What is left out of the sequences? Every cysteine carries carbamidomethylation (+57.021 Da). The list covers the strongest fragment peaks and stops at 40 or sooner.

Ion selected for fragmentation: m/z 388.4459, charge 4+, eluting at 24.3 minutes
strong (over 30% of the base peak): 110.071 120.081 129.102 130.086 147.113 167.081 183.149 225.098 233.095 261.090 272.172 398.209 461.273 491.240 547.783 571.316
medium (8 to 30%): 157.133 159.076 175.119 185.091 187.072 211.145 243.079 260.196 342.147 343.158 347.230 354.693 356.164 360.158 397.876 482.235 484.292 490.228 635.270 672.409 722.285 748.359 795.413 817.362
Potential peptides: {"EMVPLGESHSHSLK": 0.99}
Mods: none; Intensity explained: 70%; Neutral mass: 1549.754 Da; Order not fixed by the main ion series: E1-M2, G6-E7
Peak identities: 147.113 [y1], 260.196 [y2], 347.230 [y3], 484.292 [y4], 571.316 [y5], 354.693 [y6^2], 795.413 [y7], 398.209 [y7^2], 491.240 [y9^2], 547.783 [y10^2], 397.876 [y11^3], 261.090 [b2], 360.158 [b3], 129.102 [y1-H2O], 130.086 [y1-NH3], 482.235 [y9-H2O^2], 243.079 [b2-H2O], 342.147 [b3-H2O], 233.095 [a2], 159.076 [GE-CO internal], 183.149 [PL-CO internal], 187.072 [GE internal], 211.145 [PL internal], 225.098 [SH internal], 110.071 [immonium H]

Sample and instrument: Sample conditions: run type: standard. MS2 fragmentation method: HCD. The peptides are synthetic standards.